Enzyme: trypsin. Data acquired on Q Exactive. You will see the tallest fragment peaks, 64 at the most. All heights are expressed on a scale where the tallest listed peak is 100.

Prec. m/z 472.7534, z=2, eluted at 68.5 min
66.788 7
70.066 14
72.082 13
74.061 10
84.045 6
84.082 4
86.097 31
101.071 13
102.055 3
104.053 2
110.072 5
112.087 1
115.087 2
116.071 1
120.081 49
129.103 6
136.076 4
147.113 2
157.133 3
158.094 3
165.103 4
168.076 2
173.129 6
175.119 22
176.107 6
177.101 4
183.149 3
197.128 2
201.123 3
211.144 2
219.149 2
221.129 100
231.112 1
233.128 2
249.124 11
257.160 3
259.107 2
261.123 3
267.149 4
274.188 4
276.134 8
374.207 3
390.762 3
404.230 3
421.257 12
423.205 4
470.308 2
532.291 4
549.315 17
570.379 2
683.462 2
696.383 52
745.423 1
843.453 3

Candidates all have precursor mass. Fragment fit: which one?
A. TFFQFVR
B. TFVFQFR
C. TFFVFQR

Option A, TFFQFVR. Match counts for b and y ions: 7 for A, 4 for B and 5 for C.

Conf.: high, 99%
Fragment ions: Imm-V (72.082); a(1) (74.061); Imm-Q-NH3 (84.045); Imm-Q (101.071); Imm-R-NH3 (112.087); Imm-F (120.081); y(1)-NH3 (158.094); y(1) (175.119); a(2) (221.129); b(2)-H2O (231.112); b(2) (249.124); y(2)-NH3 (257.160); y(2) (274.188); internal-FQ (276.134); y(3)-NH3 (404.230); y(3) (421.257); internal-FFQ (423.205); y(4)-NH3 (532.291); y(4) (549.315); y(5) (696.383); y(6) (843.453)